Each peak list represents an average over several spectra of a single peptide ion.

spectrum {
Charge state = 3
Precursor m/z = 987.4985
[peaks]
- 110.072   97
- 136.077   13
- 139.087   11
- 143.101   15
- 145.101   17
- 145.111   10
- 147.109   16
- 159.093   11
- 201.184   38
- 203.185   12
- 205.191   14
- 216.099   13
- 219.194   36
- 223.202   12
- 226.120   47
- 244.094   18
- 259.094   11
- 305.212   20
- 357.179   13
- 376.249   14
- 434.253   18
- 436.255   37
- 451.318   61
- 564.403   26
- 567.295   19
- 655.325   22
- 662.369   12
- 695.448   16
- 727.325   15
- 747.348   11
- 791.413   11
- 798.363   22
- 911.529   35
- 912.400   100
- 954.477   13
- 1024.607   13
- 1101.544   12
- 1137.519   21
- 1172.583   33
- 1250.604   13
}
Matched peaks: y1 +K(itraq8) at 451.318, y2 +L at 564.403, y3 +M at 695.448, y5 +SE at 911.529, y6 +I at 1024.607, b1 +(itraq8)-M at 436.255, b2 +M at 567.295, b3 +C(cam) at 727.325, b4 +A at 798.363, b5 +N at 912.400, b7 +PQ at 1137.519, b8 +L at 1250.604, int LNE at 357.179, cleaved tag at 305.212
First choice: (itraq8)-MMC(cam)ANPQLNELDNTISEMLK(itraq8) - near certain, 99%
Chemical formula: C110[13C]14H210N32[15N]2O40S4 | Monoisotopic mass: 2959.4737 Da | Share of listed intensity explained: 43% | Bonds covered: 12 of 19 | Protein: Heat shock protein HslJ (hslJ, P52644) | Protein's organism: Escherichia coli | Residues the ladder does not order: P6-Q7, N9-T14, S16-E17

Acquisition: Organism: Escherichia coli. Spectra were acquired by HCD fragmentation.